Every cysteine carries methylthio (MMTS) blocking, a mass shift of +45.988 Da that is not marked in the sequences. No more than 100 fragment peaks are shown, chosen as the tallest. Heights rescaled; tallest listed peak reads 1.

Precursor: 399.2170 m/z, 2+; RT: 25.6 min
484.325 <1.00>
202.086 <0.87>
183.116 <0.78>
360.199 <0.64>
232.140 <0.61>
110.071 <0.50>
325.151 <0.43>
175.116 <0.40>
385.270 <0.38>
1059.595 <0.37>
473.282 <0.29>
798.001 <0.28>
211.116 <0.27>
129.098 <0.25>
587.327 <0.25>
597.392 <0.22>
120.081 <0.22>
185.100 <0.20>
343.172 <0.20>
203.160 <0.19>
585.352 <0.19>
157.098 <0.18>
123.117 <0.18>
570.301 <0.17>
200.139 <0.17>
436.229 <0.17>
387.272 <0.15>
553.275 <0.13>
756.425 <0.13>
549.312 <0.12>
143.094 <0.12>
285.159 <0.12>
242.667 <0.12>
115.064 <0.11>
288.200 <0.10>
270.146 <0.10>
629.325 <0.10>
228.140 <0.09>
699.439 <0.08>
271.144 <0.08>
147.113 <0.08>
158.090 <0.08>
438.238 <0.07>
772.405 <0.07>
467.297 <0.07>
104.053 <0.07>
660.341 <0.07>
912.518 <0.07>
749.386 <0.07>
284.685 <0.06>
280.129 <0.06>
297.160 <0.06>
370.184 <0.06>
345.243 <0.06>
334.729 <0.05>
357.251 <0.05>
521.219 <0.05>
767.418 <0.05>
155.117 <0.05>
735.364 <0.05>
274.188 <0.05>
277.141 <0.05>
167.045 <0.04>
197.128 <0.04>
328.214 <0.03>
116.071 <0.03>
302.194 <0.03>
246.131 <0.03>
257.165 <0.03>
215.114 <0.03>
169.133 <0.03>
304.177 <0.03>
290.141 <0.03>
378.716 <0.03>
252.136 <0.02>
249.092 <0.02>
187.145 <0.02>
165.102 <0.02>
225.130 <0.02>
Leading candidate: (pyro)-QVNLQGR, probability 0.99
PTMs: cyclisation to pyroglutamate on the N-terminus; Molecular formula: C33H56N12O11; Monoisotopic mass: 796.4192 Da; Precursor mass error: +0.4 ppm; Matched intensity: 25%; Bonds covered: 5 of 6; Neutral mass: 796.419 Da; Order not shown by the fragments: Q1-V2
Explained peaks: y1 at 175.116, y2 at 232.140, y3 at 360.199, y4 at 473.282, y5 at 587.327, b3 at 325.151, b4 at 438.238, y1-NH3 at 158.090, y2-NH3 at 215.114, y3-NH3 at 343.172, y5-NH3 at 570.301

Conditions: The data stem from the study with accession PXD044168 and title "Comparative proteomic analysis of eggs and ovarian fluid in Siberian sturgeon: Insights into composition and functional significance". Taxonomy: Acipenser baerii. Enzyme used for proteolysis: trypsin. Acquisition was done on Orbitrap Exploris 480.